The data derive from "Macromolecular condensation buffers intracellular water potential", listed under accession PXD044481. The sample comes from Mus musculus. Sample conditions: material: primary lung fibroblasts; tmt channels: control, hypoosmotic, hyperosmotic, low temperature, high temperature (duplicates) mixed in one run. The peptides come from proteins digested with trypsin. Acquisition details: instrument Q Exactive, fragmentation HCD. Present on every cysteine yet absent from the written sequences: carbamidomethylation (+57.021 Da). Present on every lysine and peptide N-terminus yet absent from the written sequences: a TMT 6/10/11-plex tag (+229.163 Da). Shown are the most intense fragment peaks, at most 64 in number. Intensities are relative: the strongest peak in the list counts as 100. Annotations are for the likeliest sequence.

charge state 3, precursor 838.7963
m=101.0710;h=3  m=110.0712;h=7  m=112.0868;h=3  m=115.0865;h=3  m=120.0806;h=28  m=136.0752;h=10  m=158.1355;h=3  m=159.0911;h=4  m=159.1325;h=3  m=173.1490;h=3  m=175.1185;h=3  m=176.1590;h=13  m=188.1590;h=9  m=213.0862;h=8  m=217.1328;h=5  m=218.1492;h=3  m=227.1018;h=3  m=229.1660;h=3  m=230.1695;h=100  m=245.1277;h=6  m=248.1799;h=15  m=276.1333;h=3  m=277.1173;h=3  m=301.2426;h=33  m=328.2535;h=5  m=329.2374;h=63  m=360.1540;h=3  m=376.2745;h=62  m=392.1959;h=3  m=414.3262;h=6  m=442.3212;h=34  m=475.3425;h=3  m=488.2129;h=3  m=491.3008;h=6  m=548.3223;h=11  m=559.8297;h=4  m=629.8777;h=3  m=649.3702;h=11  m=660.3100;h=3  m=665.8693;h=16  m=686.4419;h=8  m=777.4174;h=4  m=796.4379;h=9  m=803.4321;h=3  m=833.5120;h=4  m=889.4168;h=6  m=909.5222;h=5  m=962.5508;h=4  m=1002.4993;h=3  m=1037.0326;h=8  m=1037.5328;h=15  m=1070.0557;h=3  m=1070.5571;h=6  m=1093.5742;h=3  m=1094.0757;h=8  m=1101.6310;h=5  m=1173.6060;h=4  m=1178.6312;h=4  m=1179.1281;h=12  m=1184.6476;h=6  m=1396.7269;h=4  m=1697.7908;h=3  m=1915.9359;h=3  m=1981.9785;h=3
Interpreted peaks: y1 (376.2745) | y2 (491.3008) | y3 (548.3223) | y4 (649.3702) | y5 (796.4379) | y6 (909.5222) | y8 (1184.6476) | y10 (1396.7269) | y15++ (1037.0326) | y16++ (1093.5742) | b1 (329.2374) | b2 (442.3212) | b4 (686.4419) | b5 (833.5120) | b6 (962.5508) | b7++ (559.8297) | b9++ (665.8693) | b11++ (803.4321) | b16++ (1070.0557) | b7-NH3 (1101.6310) | a1 (301.2426) | a2 (414.3262) | PD internal (213.0862) | PF-CO internal (217.1328) | PF internal (245.1277) | FQ internal (276.1333) | FE internal (277.1173) | PDF internal (360.1540) | PFF internal (392.1959) | PDFQ internal (488.2129) | Q immonium (101.0710) | R-NH3 immonium (112.0868) | F immonium (120.0806) | cleaved tag (230.1695) | y15++ iso1 (1037.5328) | b16++ iso1 (1070.5571) | y16++ iso1 (1094.0757)
Candidates, best first:
1) VLPFFERPDFQLFTGN(deam)K	99%
Modifications: deamidation on N16 | Chemical formula: C115[13C]8H182N24[15N]2O30 | Monoisotopic mass: 2513.3724 Da | Precursor error: -2.1 ppm | Share of listed intensity explained: 79% | Bond coverage: 13 of 16 | Protein match: ERO1-like protein alpha (Ero1a, Q8R180) | Residues: 314-330